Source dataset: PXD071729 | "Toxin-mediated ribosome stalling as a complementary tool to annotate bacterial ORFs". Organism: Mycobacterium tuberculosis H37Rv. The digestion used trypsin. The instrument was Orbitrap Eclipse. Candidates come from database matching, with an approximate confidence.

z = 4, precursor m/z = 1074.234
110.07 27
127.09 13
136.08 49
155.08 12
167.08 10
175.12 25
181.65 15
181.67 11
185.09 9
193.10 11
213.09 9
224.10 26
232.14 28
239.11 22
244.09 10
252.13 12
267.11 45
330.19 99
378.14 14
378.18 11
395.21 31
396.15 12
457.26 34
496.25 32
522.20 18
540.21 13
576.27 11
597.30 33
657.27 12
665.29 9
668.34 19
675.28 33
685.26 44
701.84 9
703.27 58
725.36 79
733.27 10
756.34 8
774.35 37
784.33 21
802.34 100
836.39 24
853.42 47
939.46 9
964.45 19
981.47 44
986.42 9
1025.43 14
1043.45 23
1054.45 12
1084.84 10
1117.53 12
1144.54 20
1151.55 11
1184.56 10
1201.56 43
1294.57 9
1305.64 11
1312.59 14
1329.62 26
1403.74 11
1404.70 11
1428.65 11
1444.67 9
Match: HEEGSYVPSGPPGPPEQRPAYPDQGGYDQGYQQGATTYGR
How sure: high, 99%
Other contenders: none close
Modifications: none; Monoisotopic mass: 4292.9060 Da; Share of listed intensity explained: 76%; Residues whose order the peaks leave open: H1-E2, G4-S5, P8-S9, P11-G13, P14-Y27
Labelled peaks:
110.07 27 H immonium
127.09 13 internal GP-CO
136.08 49 Y immonium
155.08 12 internal GP
167.08 10 internal PS-H2O
175.12 25 y1
181.65 15 ?
181.67 11 ?
185.09 9 internal PS
193.10 11 ?
213.09 9 internal PD
224.10 26 ?
232.14 28 y2
239.11 22 a2
244.09 10 internal DQ
252.13 12 internal GPP
267.11 45 b2
330.19 99 ?
378.14 14 b3-H2O
378.18 11 y3-NH3
395.21 31 y3
396.15 12 b3
457.26 34 ?
496.25 32 y4
522.20 18 b5-H2O
540.21 13 b5
576.27 11 ?
597.30 33 y5
657.27 12 ?
665.29 9 ?
668.34 19 y6
675.28 33 a6
685.26 44 b6-H2O
701.84 9 ?
703.27 58 b6
725.36 79 y7
733.27 10 ?
756.34 8 ?
774.35 37 a7
784.33 21 b7-H2O
802.34 100 b7
836.39 24 y8-NH3
853.42 47 y8
939.46 9 ?
964.45 19 y9-NH3
981.47 44 y9
986.42 9 b9
1025.43 14 b10-H2O
1043.45 23 b10
1054.45 12 ?
1084.84 10 ?
1117.53 12 ?
1144.54 20 y10
1151.55 11 ?
1184.56 10 ?
1201.56 43 y11
1294.57 9 b13
1305.64 11 ?
1312.59 14 y12-NH3
1329.62 26 y12
1403.74 11 ?
1404.70 11 ?
1428.65 11 ?
1444.67 9 y13